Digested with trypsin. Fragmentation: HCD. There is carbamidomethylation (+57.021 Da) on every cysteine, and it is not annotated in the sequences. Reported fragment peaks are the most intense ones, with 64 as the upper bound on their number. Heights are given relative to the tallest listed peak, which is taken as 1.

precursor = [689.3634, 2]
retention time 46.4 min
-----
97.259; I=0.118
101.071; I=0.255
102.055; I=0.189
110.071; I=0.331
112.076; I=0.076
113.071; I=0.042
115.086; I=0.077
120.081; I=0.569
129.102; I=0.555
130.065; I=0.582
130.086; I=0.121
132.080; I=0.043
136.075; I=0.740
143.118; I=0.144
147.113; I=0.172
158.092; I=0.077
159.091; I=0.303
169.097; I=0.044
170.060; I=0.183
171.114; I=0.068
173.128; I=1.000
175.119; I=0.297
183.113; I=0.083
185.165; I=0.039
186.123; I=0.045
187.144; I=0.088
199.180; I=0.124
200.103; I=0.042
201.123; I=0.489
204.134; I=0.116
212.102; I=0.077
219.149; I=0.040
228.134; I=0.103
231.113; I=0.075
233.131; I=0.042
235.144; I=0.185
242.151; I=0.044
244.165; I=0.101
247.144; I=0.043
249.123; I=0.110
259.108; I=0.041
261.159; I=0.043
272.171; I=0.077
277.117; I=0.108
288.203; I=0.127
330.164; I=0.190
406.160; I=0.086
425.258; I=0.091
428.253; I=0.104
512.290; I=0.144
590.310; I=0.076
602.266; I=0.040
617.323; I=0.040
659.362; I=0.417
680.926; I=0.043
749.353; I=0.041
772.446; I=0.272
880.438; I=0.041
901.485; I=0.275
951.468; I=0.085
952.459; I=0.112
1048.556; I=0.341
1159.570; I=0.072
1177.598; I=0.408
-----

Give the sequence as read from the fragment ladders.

Precursor at m/z 689.3634 and 2+, hence neutral mass 1376.712 Da.

We read the y series from the C-terminus, starting from water plus a proton (19.018):
y1 175.119: +156.101 = R
y2 288.203: +113.084 = L/I
y3 425.258: +137.055 = H
y4 512.290: +87.032 = S
y5 659.362: +147.072 = F
y6 772.446: +113.084 = L/I
y7 901.485: +129.039 = E
y8 1048.556: +147.071 = F
y9 1177.598: +129.042 = E
Whole peptide (MH+) minus the last y ion: 200.12 = a gap consistent with L/I + S, or T + V

Start at 1.007 (a proton) and follow the b series from the N-terminus:
b2 201.123: +200.116 = a gap consistent with L/I + S, or T + V
b3 330.164: +129.041 = E

Reading, N- to C-terminus: (200.116 Da)EFELFSHLR (unresolved stretches are given as masses). Read L as L or I.

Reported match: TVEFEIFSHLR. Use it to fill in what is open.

- TV: calculated 200.116, observed 200.116
The peptide's calculated mass is 1376.709 Da.

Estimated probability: 99%
Peak labels: 102.055 Imm-E | 110.071 Imm-H | 120.081 Imm-F | 158.092 y1-NH3 | 173.128 a2 | 175.119 y1 | 183.113 b2-H2O | 201.123 b2 | 249.123 int(EF-CO) | 259.108 int(EF-H2O) | 261.159 int(IF) | 277.117 int(EF) | 288.203 y2 | 330.164 b3 | 406.160 int(EFE) | 425.258 y3 | 512.290 y4 | 659.362 y5 | 772.446 y6 | 901.485 y7 | 1048.556 y8 | 1177.598 y9